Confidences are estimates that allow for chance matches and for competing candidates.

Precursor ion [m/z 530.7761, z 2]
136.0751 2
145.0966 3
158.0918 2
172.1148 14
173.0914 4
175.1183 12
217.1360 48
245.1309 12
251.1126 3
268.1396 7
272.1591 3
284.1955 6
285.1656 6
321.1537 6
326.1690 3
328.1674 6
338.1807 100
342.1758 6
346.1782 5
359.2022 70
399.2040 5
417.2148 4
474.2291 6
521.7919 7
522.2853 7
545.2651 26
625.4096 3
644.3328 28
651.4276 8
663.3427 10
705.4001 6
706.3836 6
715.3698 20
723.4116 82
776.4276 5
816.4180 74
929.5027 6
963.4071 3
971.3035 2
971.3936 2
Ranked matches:
1. MITAVADPSR	0.99
Elemental formula: C44H77N13O15S; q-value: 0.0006; Source protein: Small ribosomal subunit protein uS2 (SS50377_18542, V6LCN2); Location: 59-68; Neutral mass: 1059.538 Da; Order not shown by the fragments: P8-S9
Peak annotations:
136.0751 2 unknown
145.0966 3 int(TA-CO)
158.0918 2 y1-NH3
172.1148 14 unknown
173.0914 4 int(TA)
175.1183 12 y1
217.1360 48 a2
245.1309 12 b2
251.1126 3 unknown
268.1396 7 unknown
272.1591 3 int(TAV)
284.1955 6 unknown
285.1656 6 unknown
321.1537 6 unknown
326.1690 3 unknown
328.1674 6 b3-H2O
338.1807 100 unknown
342.1758 6 y3-NH3
346.1782 5 b3
359.2022 70 y3
399.2040 5 b4-H2O
417.2148 4 b4
474.2291 6 y4
521.7919 7 unknown
522.2853 7 unknown
545.2651 26 y5
625.4096 3 unknown
644.3328 28 y6
651.4276 8 unknown
663.3427 10 unknown
705.4001 6 unknown
706.3836 6 unknown
715.3698 20 y7
723.4116 82 unknown
776.4276 5 unknown
816.4180 74 y8
929.5027 6 y9
963.4071 3 unknown
971.3035 2 unknown
971.3936 2 unknown

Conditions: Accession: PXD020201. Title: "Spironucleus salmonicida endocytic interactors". Sample from Spironucleus salmonicida. Digested with trypsin. The mass spectrometer was Orbitrap Fusion Lumos.